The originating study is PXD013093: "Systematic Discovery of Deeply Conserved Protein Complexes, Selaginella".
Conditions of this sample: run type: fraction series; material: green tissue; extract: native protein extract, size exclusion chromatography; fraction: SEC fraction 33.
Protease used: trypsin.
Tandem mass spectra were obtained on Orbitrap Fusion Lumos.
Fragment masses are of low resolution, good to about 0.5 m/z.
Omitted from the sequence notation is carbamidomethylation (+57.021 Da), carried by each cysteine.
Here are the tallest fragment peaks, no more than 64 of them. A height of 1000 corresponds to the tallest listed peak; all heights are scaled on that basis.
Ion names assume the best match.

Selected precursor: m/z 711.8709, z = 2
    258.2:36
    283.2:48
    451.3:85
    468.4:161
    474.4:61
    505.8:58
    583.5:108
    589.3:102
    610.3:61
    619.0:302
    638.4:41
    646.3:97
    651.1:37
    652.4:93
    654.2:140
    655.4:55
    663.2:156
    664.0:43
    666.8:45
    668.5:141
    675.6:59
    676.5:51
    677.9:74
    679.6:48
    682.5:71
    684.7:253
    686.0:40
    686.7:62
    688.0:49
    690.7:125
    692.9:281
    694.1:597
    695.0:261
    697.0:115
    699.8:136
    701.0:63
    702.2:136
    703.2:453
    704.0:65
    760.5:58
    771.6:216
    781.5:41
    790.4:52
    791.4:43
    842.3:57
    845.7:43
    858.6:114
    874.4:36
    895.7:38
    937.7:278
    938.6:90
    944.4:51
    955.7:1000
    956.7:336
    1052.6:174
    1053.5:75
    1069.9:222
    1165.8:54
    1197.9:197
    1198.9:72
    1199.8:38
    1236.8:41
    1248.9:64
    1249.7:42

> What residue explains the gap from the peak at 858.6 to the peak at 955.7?
The gap is 97.1, which matches proline (P), residue mass 97.1.

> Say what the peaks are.
474.4 = y4, 771.6 = y7 +PTV, 858.6 = y8 +S, 955.7 = y9 +P, 1069.9 = y10 +N, 1197.9 = y12 +GA, 283.2 = b3 +PQG, 468.4 = b5 +AN, 652.4 = b7 +PS, 1248.9 = b13, 937.7 = y9-H2O, 1052.6 = y10-NH3, 451.3 = b5-NH3, 703.2 = precursor-H2O++, 938.6 = y9-H2O iso1, 956.7 = y9 iso1, 1053.5 = y10-NH3 iso1, 1198.9 = y12 iso1, 1249.7 = b13 iso1

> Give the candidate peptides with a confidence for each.
PQGANPSPTVALDR [99%]

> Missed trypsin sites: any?
No site was missed.

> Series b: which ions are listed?
b3, b5, b7 and b13.

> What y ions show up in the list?
y4, y7, y8, y9, y10 and y12.